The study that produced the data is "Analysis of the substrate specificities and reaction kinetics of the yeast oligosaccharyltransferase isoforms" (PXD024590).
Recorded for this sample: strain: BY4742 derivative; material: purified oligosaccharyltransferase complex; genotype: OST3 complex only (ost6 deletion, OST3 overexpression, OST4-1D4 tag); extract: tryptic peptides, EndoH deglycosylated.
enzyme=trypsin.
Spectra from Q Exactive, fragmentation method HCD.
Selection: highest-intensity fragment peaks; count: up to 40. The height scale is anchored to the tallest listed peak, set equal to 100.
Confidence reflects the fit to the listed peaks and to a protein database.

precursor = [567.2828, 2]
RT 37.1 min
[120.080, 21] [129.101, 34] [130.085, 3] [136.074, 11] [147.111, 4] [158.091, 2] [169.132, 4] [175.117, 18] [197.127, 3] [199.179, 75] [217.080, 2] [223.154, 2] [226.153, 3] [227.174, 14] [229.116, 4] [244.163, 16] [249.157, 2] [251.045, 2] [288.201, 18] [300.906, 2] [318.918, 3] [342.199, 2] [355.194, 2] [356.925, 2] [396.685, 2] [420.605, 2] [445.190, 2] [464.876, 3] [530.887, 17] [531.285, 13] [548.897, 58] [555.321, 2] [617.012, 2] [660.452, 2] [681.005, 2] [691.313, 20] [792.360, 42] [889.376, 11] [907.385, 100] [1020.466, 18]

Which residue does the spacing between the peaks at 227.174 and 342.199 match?
Between the peaks lies a gap of 115.025, matching aspartate (D), for which the residue mass is 115.027.

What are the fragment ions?
- y1 +R, 175.117
- y2 +I, 288.201
- y4 +NE, 531.285
- y5 +C[Carbamidomethyl], 691.313
- y6 +T, 792.360
- y6^2, 396.685
- y7 +D, 907.385
- y8 +L, 1020.466
- b2 +LL, 227.174
- b3 +D, 342.199
- y1-NH3, 158.091
- y7-H2O, 889.376
- y7-H2O^2, 445.190
- a2, 199.179
- int(DT), 217.080
- int(LD), 229.116

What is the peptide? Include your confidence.
* LLDTC[Carbamidomethyl]NEIR (0.99)

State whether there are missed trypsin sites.
Zero.

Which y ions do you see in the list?
y1, y2, y4, y5, y6, y7 and y8.

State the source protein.
3-ketodihydrosphingosine reductase TSC10 (TSC10, P38342), residues 46 to 54.